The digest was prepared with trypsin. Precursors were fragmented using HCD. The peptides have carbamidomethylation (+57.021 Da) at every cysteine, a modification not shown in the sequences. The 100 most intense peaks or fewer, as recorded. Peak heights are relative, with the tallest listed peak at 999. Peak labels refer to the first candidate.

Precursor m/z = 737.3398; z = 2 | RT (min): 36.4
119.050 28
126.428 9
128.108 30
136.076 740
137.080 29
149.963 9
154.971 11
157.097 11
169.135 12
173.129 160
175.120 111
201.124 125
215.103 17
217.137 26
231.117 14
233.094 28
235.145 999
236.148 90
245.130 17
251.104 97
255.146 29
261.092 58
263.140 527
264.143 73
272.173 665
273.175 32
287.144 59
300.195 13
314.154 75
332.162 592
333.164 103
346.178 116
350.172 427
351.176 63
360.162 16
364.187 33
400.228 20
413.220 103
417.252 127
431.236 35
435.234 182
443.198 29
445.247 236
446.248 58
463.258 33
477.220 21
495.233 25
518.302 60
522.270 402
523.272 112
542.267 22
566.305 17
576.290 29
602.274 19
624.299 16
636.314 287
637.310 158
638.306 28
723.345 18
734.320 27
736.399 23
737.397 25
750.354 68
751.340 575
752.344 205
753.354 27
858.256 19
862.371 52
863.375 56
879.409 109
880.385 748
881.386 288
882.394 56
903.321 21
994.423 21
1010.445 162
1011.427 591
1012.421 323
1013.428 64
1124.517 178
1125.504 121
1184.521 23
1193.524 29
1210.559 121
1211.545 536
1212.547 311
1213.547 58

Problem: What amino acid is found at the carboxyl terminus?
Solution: It is arginine (R).

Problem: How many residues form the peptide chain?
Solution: Residues: 12.

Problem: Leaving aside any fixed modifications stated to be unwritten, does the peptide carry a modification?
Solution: Yes, specifically deamidation on N7.

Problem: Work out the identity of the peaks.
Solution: 175.120 = y1, 272.173 = y2, 435.234 = y3, 522.270 = y4, 636.314 = y5, 751.340 = y6, 880.385 = y7, 1011.427 = y8, 1124.517 = y9, 1211.545 = y10, 263.140 = b2, 350.172 = b3, 463.258 = b4, 723.345 = b6, 255.146 = y2-NH3, 734.320 = y6-NH3, 862.371 = y7-H2O, 1193.524 = y10-H2O, 245.130 = b2-H2O, 332.162 = b3-H2O, 445.247 = b4-H2O, 576.290 = b5-H2O, 235.145 = a2, 173.129 = SL-CO internal, 201.124 = SL internal, 233.094 = YS-H2O internal, 251.104 = YS internal, 261.092 = ME internal, 346.178 = YSL-H2O internal, 364.187 = YSL internal, 495.233 = YSLM internal, 136.076 = Y immonium, 137.080 = Y immonium M+1, 236.148 = a2 M+1, 264.143 = b2 M+1, 273.175 = y2 M+1, 333.164 = b3-H2O M+1, 351.176 = b3 M+1, 446.248 = b4-H2O M+1, 523.272 = y4 M+1, 752.344 = y6 M+1, 863.375 = y7-H2O M+1, 881.386 = y7 M+1, 882.394 = y7 M+2, 1012.421 = y8 M+1, 1013.428 = y8 M+2, 1212.547 = y10 M+1, 1213.547 = y10 M+2

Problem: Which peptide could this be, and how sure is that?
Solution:
1. VYSLMEN[+0.9840]NSYPR	fairly confident, 95%

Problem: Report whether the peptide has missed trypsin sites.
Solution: It has none.

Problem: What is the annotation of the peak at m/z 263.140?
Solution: The m/z 263.140 peak is b2, meaning the first 2 residues (VY), charge 1+.

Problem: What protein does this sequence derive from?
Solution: Regulator of G-protein signaling 2 (RGS2, P41220), residues 177 to 188.

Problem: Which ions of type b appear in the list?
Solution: b2, b3, b4 and b6.